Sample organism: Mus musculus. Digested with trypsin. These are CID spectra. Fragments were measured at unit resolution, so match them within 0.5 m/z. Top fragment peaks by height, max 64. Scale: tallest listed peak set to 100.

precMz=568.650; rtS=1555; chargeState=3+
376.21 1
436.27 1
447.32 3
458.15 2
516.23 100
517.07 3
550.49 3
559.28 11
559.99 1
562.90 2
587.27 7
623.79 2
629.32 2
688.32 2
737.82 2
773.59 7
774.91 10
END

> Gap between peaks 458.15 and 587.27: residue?
The observed gap, 129.12, agrees with the residue mass of glutamate (E), 129.04.

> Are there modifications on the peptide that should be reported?
Yes, as follows: a TMT 6/10/11-plex tag on the N-terminus and a TMT 6/10/11-plex tag on K10.

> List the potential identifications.
(+229.16)-VEEQREQEAK(+229.16)
Confidence in the match: 99%

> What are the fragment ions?
447.32 is y2+, 458.15 is b2+, 550.49 is y7-H2O++, 587.27 is b3+, 623.79 is y8++

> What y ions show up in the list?
y2 and y8.

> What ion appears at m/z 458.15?
m/z 458.15 is assigned as b2+, that is, the first 2 residues (VE), charge 1+.

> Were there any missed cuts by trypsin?
1; cleavage was missed after R5.

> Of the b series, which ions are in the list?
b2 and b3.